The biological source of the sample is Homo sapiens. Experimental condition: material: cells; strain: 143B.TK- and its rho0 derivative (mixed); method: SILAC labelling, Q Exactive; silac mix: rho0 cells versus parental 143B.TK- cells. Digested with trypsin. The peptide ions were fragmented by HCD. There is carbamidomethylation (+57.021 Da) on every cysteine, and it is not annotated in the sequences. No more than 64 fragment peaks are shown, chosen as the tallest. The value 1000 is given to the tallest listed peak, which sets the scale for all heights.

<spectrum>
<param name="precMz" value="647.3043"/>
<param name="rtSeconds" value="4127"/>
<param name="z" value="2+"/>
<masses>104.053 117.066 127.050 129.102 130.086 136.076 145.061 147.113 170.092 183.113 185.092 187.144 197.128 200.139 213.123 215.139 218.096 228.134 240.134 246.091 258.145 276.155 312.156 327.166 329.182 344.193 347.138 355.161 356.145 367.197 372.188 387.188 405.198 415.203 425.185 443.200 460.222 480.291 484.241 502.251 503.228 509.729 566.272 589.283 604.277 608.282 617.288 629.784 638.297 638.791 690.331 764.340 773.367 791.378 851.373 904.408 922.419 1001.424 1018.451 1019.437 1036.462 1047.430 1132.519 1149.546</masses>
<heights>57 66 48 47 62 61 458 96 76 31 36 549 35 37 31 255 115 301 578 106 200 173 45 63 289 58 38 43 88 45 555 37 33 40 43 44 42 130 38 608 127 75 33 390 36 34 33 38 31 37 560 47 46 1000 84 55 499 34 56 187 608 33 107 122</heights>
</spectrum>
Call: [+43.0058]-TLNMTTSPEEK
Confidence: secure, 99%
Also possible: nothing close
PTMs: carbamylation on the N-terminus
Elemental formula: C52H88N14O22S
Calculated mass: 1292.5918 Da
Intensity explained: 79%
Bonds covered: 10 of 10
Protein: GMP synthase [glutamine-hydrolyzing] (GMPS, P49915)
Residues: 326-336
Measured neutral mass: 1292.594 Da
Explained peaks: y1 147.113, y2 276.155, y3 405.198, y4 502.251, y5 589.283, y6 690.331, y7 791.378, y8 922.419, y9 1036.462, y10 1149.546, b1 145.061, b2 258.145, b3 372.188, b4 503.228, b5 604.277, b9 1018.451, y1-H2O 129.102, y1-NH3 130.086, y3-H2O 387.188, y4-H2O 484.241, y7-H2O 773.367, y8-H2O 904.408, y9-NH3 1019.437, y9-H2O++ 509.729, y10-NH3 1132.519, y10-H2O++ 566.272, b2-H2O 240.134, b3-NH3 355.161, b9-NH3 1001.424, a1 117.066, a3 344.193, precursor-H2O++ 638.297, precursor-NH3++ 638.791, internal SP 185.092, internal LN-CO 200.139, internal NM-CO 218.096, internal LN 228.134, internal NM 246.091, internal NMT 347.138, internal PEE 356.145, internal LNMT 460.222, Imm-M 104.053